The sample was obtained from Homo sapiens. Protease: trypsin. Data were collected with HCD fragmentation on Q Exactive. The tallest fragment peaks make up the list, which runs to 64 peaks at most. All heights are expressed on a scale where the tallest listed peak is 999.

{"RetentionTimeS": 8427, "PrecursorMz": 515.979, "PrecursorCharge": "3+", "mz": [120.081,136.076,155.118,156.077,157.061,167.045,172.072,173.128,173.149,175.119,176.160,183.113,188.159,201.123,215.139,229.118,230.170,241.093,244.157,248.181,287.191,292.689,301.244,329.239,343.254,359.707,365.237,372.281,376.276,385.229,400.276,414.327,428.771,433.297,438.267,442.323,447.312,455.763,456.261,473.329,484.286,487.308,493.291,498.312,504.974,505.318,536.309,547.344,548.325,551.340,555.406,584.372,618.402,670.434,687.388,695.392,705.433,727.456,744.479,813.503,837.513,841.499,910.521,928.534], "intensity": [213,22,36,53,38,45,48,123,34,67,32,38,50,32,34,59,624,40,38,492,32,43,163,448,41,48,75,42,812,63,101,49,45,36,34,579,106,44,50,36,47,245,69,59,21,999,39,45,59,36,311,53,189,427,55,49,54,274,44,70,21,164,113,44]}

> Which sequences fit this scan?
[TMT6plex]-VILDGNSLEK[TMT6plex]
Confidence: 0.99
Alternatives: none in contention

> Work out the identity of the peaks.
172.072: internal GN, 173.128: internal SL-CO, 183.113: internal SL-H2O, 201.123: internal SL, 229.118: internal LD, 230.170: whole tag, 244.157: y2-H2O++, 301.244: a1, 329.239: b1, 376.276: y1, 414.327: a2, 442.323: b2, 487.308: y2-H2O, 505.318: y2, 555.406: b3, 618.402: y3, 670.434: b4, 705.433: y4, 727.456: b5, 813.503: a6, 841.499: b6, 910.521: b7-H2O, 928.534: b7

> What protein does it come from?
Prostaglandin reductase 2 (PTGR2, Q8N8N7), residues 107 to 116.

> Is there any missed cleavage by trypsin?
None were missed.